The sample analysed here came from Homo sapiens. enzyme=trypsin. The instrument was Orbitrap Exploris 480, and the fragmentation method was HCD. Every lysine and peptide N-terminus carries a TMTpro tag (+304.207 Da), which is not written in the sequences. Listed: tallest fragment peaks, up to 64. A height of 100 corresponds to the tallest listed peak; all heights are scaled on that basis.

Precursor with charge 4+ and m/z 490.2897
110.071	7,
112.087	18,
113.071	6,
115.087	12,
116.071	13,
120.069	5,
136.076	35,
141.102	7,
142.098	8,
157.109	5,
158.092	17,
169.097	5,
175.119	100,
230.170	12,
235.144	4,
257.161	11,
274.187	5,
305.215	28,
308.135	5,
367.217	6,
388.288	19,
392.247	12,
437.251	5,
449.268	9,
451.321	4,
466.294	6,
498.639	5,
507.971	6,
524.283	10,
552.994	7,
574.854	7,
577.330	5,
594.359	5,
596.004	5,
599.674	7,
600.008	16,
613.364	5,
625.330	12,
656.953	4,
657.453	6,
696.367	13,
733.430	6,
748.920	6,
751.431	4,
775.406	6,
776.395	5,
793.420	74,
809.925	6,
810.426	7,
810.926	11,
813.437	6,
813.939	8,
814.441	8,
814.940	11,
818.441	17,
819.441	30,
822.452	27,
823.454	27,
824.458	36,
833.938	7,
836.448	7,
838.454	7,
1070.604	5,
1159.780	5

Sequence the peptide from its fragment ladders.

For the precursor at m/z 490.2897 in charge state 4+, the neutral mass is 1957.130 Da.

y series, reading in from the C-terminus, initial value water plus a proton (19.018):
y1 175.119: +156.101 = R
y2 274.187: +99.068 = V
y3 437.251: +163.064 = Y
y4 524.283: +87.032 = S
y5 625.330: +101.047 = T
y6 696.367: +71.037 = A
y7 793.420: +97.053 = P
What remains between the final y ion and the whole peptide (MH+)? 1164.72 = an unresolved gap

b ions in order from the N-terminus, measured from a proton (1.007):
b1 392.247: +391.240 = S with the terminal +304.21
b2 449.268: +57.021 = G
b3 577.330: +128.062 = Q
b4 733.430: +156.100 = R

The complement of y 793.420 lies 432.29 from b 733.430: K(+304.21)

Calculated mass 1957.135 Da; matched peptide SGQRKPATSYVR.

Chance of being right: 0.99
What each peak is: 175.119 y1 | 274.187 y2 | 437.251 y3 | 524.283 y4 | 625.330 y5 | 696.367 y6 | 793.420 y7 | 613.364 y8²⁺ | 392.247 b1 | 449.268 b2 | 577.330 b3 | 733.430 b4 | 367.217 b4²⁺ | 507.971 b9³⁺ | 157.109 y1-H2O | 158.092 y1-NH3 | 257.161 y2-NH3 | 775.406 y7-H2O | 776.395 y7-NH3 | 574.854 b5-NH3²⁺ | 141.102 int PA-CO | 169.097 int PA | 112.087 R-NH3 immonium | 136.076 Y immonium | 305.215 whole tag